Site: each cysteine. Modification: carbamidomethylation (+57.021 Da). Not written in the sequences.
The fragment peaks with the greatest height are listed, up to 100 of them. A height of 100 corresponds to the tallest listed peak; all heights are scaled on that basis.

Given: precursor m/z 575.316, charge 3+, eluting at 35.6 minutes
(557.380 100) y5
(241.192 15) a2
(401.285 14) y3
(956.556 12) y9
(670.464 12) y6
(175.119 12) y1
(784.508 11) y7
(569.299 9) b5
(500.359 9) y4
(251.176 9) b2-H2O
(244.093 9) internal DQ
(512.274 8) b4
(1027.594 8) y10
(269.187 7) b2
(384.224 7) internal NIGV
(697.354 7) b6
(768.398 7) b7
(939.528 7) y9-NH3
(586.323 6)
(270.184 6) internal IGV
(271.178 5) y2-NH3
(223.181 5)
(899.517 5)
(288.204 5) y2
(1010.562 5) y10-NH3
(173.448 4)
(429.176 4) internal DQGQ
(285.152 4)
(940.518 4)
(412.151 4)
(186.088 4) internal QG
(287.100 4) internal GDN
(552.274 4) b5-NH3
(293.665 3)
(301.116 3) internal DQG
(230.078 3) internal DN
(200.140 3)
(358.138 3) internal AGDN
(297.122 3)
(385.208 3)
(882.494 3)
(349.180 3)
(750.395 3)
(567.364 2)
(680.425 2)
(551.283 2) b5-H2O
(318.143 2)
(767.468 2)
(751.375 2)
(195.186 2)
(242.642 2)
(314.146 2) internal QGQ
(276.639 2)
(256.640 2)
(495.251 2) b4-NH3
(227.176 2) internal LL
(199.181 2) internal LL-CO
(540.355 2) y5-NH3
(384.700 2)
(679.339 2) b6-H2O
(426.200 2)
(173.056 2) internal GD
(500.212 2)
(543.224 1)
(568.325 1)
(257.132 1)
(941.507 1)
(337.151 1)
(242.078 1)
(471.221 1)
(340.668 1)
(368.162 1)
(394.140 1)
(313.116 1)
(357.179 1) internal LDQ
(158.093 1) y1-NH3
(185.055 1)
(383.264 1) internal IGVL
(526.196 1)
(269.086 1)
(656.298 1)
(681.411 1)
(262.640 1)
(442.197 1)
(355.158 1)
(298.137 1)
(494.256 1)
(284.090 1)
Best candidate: [+42.0106]-LLDQGQAGDNIGVLLR
Confidence: 0.60
Observed mass: 1722.926 Da

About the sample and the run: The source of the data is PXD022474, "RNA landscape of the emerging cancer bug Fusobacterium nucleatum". The material is from Fusobacterium nucleatum subsp. nucleatum ATCC 23726. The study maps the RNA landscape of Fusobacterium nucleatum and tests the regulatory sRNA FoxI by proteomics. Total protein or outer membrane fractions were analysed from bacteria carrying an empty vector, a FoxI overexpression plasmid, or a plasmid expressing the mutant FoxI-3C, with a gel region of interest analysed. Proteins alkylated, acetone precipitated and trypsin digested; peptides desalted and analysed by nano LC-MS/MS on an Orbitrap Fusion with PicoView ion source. Experimental condition: strain: ATCC 23726. Protein cleavage by trypsin. Instrument used: Orbitrap Fusion. Fragmentation used: HCD.